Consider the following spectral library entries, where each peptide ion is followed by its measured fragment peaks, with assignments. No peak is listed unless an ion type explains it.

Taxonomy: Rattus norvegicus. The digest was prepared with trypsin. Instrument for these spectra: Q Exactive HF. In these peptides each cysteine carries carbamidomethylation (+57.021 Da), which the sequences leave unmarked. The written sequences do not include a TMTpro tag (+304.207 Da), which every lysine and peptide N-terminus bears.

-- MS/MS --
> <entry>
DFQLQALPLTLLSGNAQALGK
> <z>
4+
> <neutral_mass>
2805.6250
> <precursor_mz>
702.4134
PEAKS
	m/z 120.081 intensidad 0.07 immonium F
	m/z 172.108 intensidad 0.02 int QA-CO
	m/z 183.149 intensidad 0.06 int LP-CO
	m/z 200.103 intensidad 0.07 int QA
	m/z 211.144 intensidad 0.07 int LP
	m/z 215.139 intensidad 0.03 int LT
	m/z 242.150 intensidad 0.12 int QL
	m/z 294.181 intensidad 0.13 int PLT-H2O
	m/z 305.214 intensidad 0.03 whole tag
	m/z 312.189 intensidad 0.14 int PLT
	m/z 330.141 intensidad 0.03 int SGNA
	m/z 420.241 intensidad 0.10 b1
	m/z 425.275 intensidad 0.09 int LPLT
	m/z 451.320 intensidad 0.14 y1
	m/z 508.341 intensidad 0.71 y2
	m/z 538.359 intensidad 0.06 int PLTLL
	m/z 567.309 intensidad 0.15 b2
	m/z 621.425 intensidad 0.36 y3
	m/z 625.391 intensidad 0.03 int PLTLLS
	m/z 667.375 intensidad 0.04 a3
	m/z 692.463 intensidad 0.27 y4
	m/z 695.368 intensidad 1.00 b3
	m/z 780.459 intensidad 0.04 a4
	m/z 791.425 intensidad 0.03 b4-NH3
	m/z 803.495 intensidad 0.04 y5-NH3
	m/z 808.452 intensidad 0.62 b4
	m/z 820.522 intensidad 0.08 y5
	m/z 891.559 intensidad 0.06 y6
	m/z 936.510 intensidad 0.30 b5
	m/z 990.522 intensidad 0.03 b6-NH3
	m/z 1007.547 intensidad 0.70 b6
	m/z 1062.622 intensidad 0.06 y8
	m/z 1092.638 intensidad 0.03 a7
	m/z 1120.632 intensidad 0.37 b7
	m/z 1132.630 intensidad 0.02 y9-NH3
	m/z 1149.654 intensidad 0.12 y9
	m/z 1262.738 intensidad 0.05 y10
	m/z 1687.005 intensidad 0.02 y14
ID confidence: high

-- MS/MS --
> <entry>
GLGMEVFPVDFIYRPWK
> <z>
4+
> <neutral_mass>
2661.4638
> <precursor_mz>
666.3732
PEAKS
	m/z 120.081 intensidad 0.45 immonium F
	m/z 136.076 intensidad 0.02 immonium Y
	m/z 169.133 intensidad 0.11 int PV-CO
	m/z 197.128 intensidad 0.03 int PV
	m/z 261.090 intensidad 0.02 int ME
	m/z 305.214 intensidad 0.02 whole tag
	m/z 312.155 intensidad 0.06 int PVD
	m/z 362.236 intensidad 0.02 b1
	m/z 447.325 intensidad 0.01 a2
	m/z 451.320 intensidad 0.06 y1
	m/z 459.224 intensidad 0.04 int FPVD
	m/z 475.320 intensidad 0.06 b2
	m/z 532.341 intensidad 0.25 b3
	m/z 572.309 intensidad 0.02 int PVDFI
	m/z 635.389 intensidad 0.05 a4
	m/z 663.382 intensidad 0.26 b4
	m/z 734.452 intensidad 0.12 y3
	m/z 792.424 intensidad 0.89 b5
	m/z 863.498 intensidad 0.06 a6
	m/z 890.553 intensidad 0.01 y4
	m/z 891.492 intensidad 0.35 b6
	m/z 1010.570 intensidad 0.04 a7
	m/z 1036.590 intensidad 0.01 y5-NH3
	m/z 1038.560 intensidad 0.07 b7
	m/z 1053.616 intensidad 0.07 y5
	m/z 1166.700 intensidad 0.06 y6
	m/z 1313.769 intensidad 0.26 y7
	m/z 1428.796 intensidad 0.44 y8
	m/z 1527.861 intensidad 0.35 y9
	m/z 1607.900 intensidad 0.02 y10-NH3
	m/z 1624.916 intensidad 1.00 y10
	m/z 1771.985 intensidad 0.20 y11
	m/z 1871.056 intensidad 0.03 y12
ID confidence: high

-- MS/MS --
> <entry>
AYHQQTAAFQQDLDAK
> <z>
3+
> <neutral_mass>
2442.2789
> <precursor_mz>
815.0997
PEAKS
	m/z 110.071 intensidad 0.16 immonium H
	m/z 120.081 intensidad 0.09 immonium F
	m/z 136.076 intensidad 0.06 immonium Y
	m/z 257.124 intensidad 0.05 int QQ
	m/z 276.134 intensidad 0.06 int FQ
	m/z 305.214 intensidad 0.08 whole tag
	m/z 376.251 intensidad 0.12 b1
	m/z 451.320 intensidad 0.37 y1
	m/z 522.357 intensidad 0.56 y2
	m/z 539.315 intensidad 0.26 b2
	m/z 579.304 intensidad 0.04 b8-H2O 2+
	m/z 637.384 intensidad 0.46 y3
	m/z 648.381 intensidad 0.15 a3
	m/z 676.373 intensidad 0.57 b3
	m/z 750.468 intensidad 0.32 y4
	m/z 776.437 intensidad 0.10 a4
	m/z 804.432 intensidad 0.64 b4
	m/z 865.494 intensidad 0.37 y5
	m/z 904.496 intensidad 0.12 a5
	m/z 932.490 intensidad 0.60 b5
	m/z 975.542 intensidad 0.06 y6-H2O
	m/z 976.528 intensidad 0.14 y6-NH3
	m/z 993.554 intensidad 0.24 y6
	m/z 1005.543 intensidad 0.06 a6
	m/z 1015.527 intensidad 0.67 b6-H2O
	m/z 1033.538 intensidad 0.46 b6
	m/z 1086.564 intensidad 0.58 b7-H2O
	m/z 1104.577 intensidad 0.84 b7
	m/z 1121.613 intensidad 0.13 y7
	m/z 1147.617 intensidad 0.06 a8
	m/z 1158.587 intensidad 0.12 b8-NH3
	m/z 1175.612 intensidad 1.00 b8
	m/z 1268.681 intensidad 0.12 y8
	m/z 1294.686 intensidad 0.09 a9
	m/z 1322.682 intensidad 0.28 b9
	m/z 1339.713 intensidad 0.17 y9
	m/z 1450.741 intensidad 0.16 b10
	m/z 1676.801 intensidad 0.06 b12-NH3
	m/z 1693.823 intensidad 0.10 b12
ID confidence: high

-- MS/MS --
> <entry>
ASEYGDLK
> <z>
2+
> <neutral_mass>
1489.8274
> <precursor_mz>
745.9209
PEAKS
	m/z 305.214 intensidad 0.07 whole tag
	m/z 348.257 intensidad 0.03 a1
	m/z 376.251 intensidad 0.10 b1
	m/z 451.320 intensidad 0.13 y1
	m/z 463.283 intensidad 0.04 b2
	m/z 564.331 intensidad 0.02 a3
	m/z 564.404 intensidad 0.18 y2
	m/z 592.326 intensidad 0.10 b3
	m/z 679.430 intensidad 0.03 y3
	m/z 718.442 intensidad 0.02 y4-H2O
	m/z 727.395 intensidad 0.03 a4
	m/z 736.453 intensidad 0.09 y4
	m/z 736.915 intensidad 0.03 precursor-H2O 2+
	m/z 755.390 intensidad 0.08 b4
	m/z 899.515 intensidad 0.09 y5
	m/z 927.437 intensidad 0.29 b6
	m/z 1012.525 intensidad 0.01 a7
	m/z 1028.561 intensidad 0.02 y6
	m/z 1040.521 intensidad 0.09 b7
	m/z 1115.591 intensidad 0.10 y7
	m/z 1490.834 intensidad 1.00 precursor
ID confidence: high

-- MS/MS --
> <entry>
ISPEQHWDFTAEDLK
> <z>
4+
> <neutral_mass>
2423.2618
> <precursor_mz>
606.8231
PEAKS
	m/z 110.071 intensidad 0.13 immonium H
	m/z 120.081 intensidad 0.10 immonium F
	m/z 159.092 intensidad 0.05 immonium W
	m/z 173.092 intensidad 0.04 int TA
	m/z 201.087 intensidad 0.04 int AE
	m/z 227.066 intensidad 0.04 int ED-H2O
	m/z 245.077 intensidad 0.04 int ED
	m/z 302.113 intensidad 0.02 int WD
	m/z 305.214 intensidad 0.08 whole tag
	m/z 316.114 intensidad 0.04 int AED
	m/z 324.146 intensidad 0.02 int HW
	m/z 355.161 intensidad 0.02 int PEQ
	m/z 439.172 intensidad 0.03 int HWD
	m/z 451.320 intensidad 1.00 y1
	m/z 505.330 intensidad 0.12 b2
	m/z 564.404 intensidad 0.23 y2
	m/z 661.419 intensidad 0.02 y3-H2O
	m/z 679.430 intensidad 0.16 y3
	m/z 731.426 intensidad 0.06 b4
	m/z 790.463 intensidad 0.04 y4-H2O
	m/z 793.326 intensidad 0.08 int PEQHWD
	m/z 808.472 intensidad 0.04 y4
	m/z 859.484 intensidad 0.17 b5
	m/z 968.548 intensidad 0.22 a6
	m/z 996.543 intensidad 0.27 b6
	m/z 1154.627 intensidad 0.13 a7
	m/z 1182.622 intensidad 0.15 b7
	m/z 1280.625 intensidad 0.03 b8-NH3
	m/z 1297.649 intensidad 0.58 b8
	m/z 1416.723 intensidad 0.15 a9
	m/z 1426.704 intensidad 0.02 b9-H2O
	m/z 1444.717 intensidad 0.25 b9
	m/z 1517.770 intensidad 0.03 a10
	m/z 1527.755 intensidad 0.46 b10-H2O
	m/z 1545.765 intensidad 0.12 b10
	m/z 1598.790 intensidad 0.09 b11-H2O
	m/z 1616.803 intensidad 0.07 b11
	m/z 1745.844 intensidad 0.03 b12
	m/z 1842.859 intensidad 0.03 b13-H2O
	m/z 1860.871 intensidad 0.11 b13
ID confidence: high